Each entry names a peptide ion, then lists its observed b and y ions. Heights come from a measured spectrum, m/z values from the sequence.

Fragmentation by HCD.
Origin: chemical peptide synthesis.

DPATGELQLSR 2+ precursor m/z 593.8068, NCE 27
175.119(50) (y1)
213.087(370) (b2)
262.151(130) (y2)
284.124(589) (b3)
375.235(130) (y3)
385.172(390) (b4)
442.193(60) (b5)
452.248(40) (y8^2)
487.767(30) (y9^2)
503.294(180) (y4)
536.293(300) (y10^2)
571.236(100) (b6)
616.378(240) (y5)
684.320(60) (b7)
745.420(150) (y6)
802.442(999) (y7)
812.378(40) (b8)
903.489(789) (y8)
925.463(30) (b9)
974.527(280) (y9)

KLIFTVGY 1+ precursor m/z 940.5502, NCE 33
239.103(110) (y2)
242.186(260) (b2)
355.270(779) (b3)
502.339(699) (b4)
586.287(130) (y5)
603.386(579) (b5)
702.455(999) (b6)
759.476(260) (b7)

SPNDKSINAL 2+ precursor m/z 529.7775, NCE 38
132.102(999) (y1)
185.092(420) (b2)
203.139(569) (y2)
299.135(40) (b3)
414.162(460) (b4)
542.257(390) (b5)
629.289(390) (b6)
645.393(50) (y6)
742.373(250) (b7)
760.420(90) (y7)
856.416(180) (b8)
874.463(120) (y8)
927.453(80) (b9)